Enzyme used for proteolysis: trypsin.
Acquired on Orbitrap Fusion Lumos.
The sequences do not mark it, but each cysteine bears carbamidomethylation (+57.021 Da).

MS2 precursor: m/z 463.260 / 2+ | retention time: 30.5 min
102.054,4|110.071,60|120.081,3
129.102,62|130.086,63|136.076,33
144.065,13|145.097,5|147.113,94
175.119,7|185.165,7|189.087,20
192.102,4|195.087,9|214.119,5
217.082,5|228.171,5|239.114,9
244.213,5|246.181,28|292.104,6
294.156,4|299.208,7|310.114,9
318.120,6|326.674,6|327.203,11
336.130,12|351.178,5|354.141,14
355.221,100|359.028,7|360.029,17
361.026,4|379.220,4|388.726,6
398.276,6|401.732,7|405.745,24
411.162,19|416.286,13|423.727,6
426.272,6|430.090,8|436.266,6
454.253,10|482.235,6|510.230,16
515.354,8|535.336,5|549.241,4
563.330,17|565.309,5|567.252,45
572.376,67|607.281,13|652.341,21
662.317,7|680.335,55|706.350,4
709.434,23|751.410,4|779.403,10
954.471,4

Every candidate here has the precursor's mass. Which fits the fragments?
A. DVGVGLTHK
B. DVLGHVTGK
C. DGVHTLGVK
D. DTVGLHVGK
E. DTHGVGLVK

Selected: E, DTHGVGLVK. Count the b and y ions that match: 3 for A, 3 for B, 7 for C, 6 for D and 15 for E.

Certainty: very high
Fragment assignments: 110.07 -> Imm-H | 129.10 -> y1-H2O | 130.09 -> y1-NH3 | 147.11 -> y1 | 189.09 -> a2 | 195.09 -> internal HG | 214.12 -> internal GVG | 217.08 -> b2 | 228.17 -> y2-H2O | 239.11 -> internal TH | 246.18 -> y2 | 294.16 -> internal HGV | 327.20 -> internal GVGL | 336.13 -> b3-H2O | 351.18 -> internal HGVG | 354.14 -> b3 | 355.22 -> y7++ | 398.28 -> y4-H2O | 405.75 -> y8++ | 411.16 -> b4 | 416.29 -> y4 | 454.25 -> prec-H2O++ | 482.24 -> a5 | 510.23 -> b5 | 515.35 -> y5 | 549.24 -> b6-H2O | 567.25 -> b6 | 572.38 -> y6 | 652.34 -> a7 | 680.34 -> b7 | 709.43 -> y7 | 751.41 -> a8 | 779.40 -> b8